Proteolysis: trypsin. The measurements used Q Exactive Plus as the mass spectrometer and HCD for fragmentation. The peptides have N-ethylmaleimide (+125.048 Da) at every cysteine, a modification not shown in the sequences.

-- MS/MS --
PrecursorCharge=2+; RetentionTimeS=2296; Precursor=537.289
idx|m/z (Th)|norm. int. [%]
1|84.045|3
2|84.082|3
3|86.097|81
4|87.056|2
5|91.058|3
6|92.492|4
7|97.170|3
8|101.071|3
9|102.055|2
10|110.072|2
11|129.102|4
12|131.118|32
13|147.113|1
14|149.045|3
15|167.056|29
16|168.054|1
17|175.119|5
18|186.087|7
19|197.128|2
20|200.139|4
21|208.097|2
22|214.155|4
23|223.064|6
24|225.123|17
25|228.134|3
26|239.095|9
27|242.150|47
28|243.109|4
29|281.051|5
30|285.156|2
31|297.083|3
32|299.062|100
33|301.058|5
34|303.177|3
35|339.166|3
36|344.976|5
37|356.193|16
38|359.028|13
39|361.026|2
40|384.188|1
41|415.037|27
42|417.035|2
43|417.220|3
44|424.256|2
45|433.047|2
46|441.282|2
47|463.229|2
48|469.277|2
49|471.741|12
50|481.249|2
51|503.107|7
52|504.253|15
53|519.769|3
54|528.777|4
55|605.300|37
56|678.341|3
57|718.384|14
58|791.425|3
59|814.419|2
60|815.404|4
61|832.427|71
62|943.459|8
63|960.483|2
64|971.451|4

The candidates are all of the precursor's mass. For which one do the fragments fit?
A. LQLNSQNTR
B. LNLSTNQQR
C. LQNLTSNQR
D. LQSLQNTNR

Select C (LQNLTSNQR). Matches (b and y ions) = 6 for A, 4 for B, 11 for C and 5 for D.

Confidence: 0.99
Annotated peaks:
y1: 175.12
y2: 303.18
y3: 417.22
y4: 504.25
y5: 605.30
y6: 718.38
y7: 832.43
y8: 960.48
b2: 242.15
b3: 356.19
b4: 469.28
y7-H2O: 814.42
y7-NH3: 815.40
y8-NH3: 943.46
y8-H2O++: 471.74
b2-NH3: 225.12
b3-NH3: 339.17
a2: 214.16
a4: 441.28
precursor-NH3++: 528.78
int. NL-CO: 200.14
int. NL: 228.13
int. QN: 243.11
Imm-Q-NH3: 84.05
Imm-L/I: 86.10
Imm-N: 87.06
Imm-Q: 101.07